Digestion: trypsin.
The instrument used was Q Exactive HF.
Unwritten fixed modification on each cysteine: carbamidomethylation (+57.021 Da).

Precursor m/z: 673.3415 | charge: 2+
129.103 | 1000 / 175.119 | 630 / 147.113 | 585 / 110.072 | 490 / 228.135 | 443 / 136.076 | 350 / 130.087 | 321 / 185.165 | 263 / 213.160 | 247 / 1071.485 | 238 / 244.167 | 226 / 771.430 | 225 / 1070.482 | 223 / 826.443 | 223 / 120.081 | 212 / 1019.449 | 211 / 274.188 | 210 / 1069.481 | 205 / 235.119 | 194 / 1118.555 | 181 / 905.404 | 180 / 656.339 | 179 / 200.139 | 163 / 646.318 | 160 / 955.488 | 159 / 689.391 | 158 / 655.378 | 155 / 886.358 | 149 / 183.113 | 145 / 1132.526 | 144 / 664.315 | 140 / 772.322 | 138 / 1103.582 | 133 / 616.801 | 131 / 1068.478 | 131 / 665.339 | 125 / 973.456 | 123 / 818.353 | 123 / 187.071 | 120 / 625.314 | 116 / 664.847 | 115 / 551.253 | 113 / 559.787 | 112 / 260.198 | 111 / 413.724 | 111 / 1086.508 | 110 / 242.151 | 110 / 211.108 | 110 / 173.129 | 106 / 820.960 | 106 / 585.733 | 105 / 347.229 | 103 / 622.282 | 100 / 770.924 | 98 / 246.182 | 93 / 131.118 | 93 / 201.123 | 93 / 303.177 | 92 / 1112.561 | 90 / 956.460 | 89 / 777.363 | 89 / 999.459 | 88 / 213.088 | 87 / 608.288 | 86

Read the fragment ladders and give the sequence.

Neutral precursor mass: 1344.668 Da, from m/z 673.3415 at charge 2+.

y-ion ladder, read starting at the C-terminus, from H2O plus a proton (19.018):
y1 147.113: +128.095 = K
y2 260.198: +113.085 = L/I
y3 347.229: +87.031 = S
y ion 689.391: +342.162 = possibly R + W
y ion 826.443: +137.052 = H
y ion 955.488: +129.045 = E
y ion 1118.555: +163.067 = Y
What is left from the last y ion to MH+: 227.12 = possibly A + R, or L/I + N, or Q + V

Here is the b series, read from the N-terminus and starting from a proton (1.007):
b2 228.135: +227.128 = possibly A + R, or L/I + N, or Q + V
b ion 772.322: +544.187 = a stretch that the mass alone does not identify
b ion 886.358: +114.036 = N
b ion 999.459: +113.101 = L/I
The gap from the last b ion to the whole peptide (MH+, less water) is 328.21, which corresponds to a stretch that the mass alone does not identify

Joining the ladders at b 772.322 and y 689.391: 115.03 = D

The steps fix (227.128 Da)YEHDNLSLK, where a mass stands for residues that they leave open. Read L as L or I.

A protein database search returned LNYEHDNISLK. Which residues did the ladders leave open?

LN weighs 227.127, for the gap of 227.128.
The peptide's calculated mass is 1344.667 Da.

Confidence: 99%
Interpreted peaks:
147.113  y1
260.198  y2
347.229  y3
689.391  y6
826.443  y7
413.724  y7^2+
955.488  y8
1118.555  y9
559.787  y9^2+
616.801  y10^2+
228.135  b2
772.322  b6
886.358  b7
999.459  b8
129.103  y1-H2O
130.087  y1-NH3
608.288  y10-NH3^2+
211.108  b2-NH3
1068.478  b9-H2O
200.139  a2
110.072  immonium H
136.076  immonium Y